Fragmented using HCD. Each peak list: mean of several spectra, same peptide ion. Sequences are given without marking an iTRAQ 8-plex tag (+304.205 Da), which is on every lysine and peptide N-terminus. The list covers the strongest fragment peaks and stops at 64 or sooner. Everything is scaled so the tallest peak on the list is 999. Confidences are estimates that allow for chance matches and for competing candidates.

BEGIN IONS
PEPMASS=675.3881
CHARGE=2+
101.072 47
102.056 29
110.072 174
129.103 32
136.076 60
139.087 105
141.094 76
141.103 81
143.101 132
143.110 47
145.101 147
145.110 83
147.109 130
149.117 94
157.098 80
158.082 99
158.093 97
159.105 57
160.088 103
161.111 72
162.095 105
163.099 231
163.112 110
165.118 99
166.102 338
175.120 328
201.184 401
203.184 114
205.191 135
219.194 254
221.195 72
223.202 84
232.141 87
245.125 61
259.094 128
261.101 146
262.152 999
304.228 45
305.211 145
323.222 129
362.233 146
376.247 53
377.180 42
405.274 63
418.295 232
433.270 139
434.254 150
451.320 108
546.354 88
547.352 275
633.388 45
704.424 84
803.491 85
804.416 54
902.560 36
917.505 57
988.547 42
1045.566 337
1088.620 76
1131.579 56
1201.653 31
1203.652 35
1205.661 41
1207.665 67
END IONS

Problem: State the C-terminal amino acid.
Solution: Arginine (R).

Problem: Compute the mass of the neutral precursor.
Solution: 1348.762 Da, which is the difference m/z − 1.00728 multiplied by 2.

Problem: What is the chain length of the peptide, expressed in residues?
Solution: Its length is 11 residues.

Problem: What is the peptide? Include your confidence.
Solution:
1) GALSAVVADSR - firm

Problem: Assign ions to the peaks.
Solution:
158.093: y_1-NH3
175.120: y_1
245.125: y_2-NH3
262.152: y_2
305.211: cleaved tag
362.233: b_1
377.180: y_3
405.274: a_2
433.270: b_2
546.354: b_3
633.388: b_4
704.424: b_5
803.491: b_6
804.416: y_8
902.560: b_7
917.505: y_9
988.547: y_10
1088.620: b_9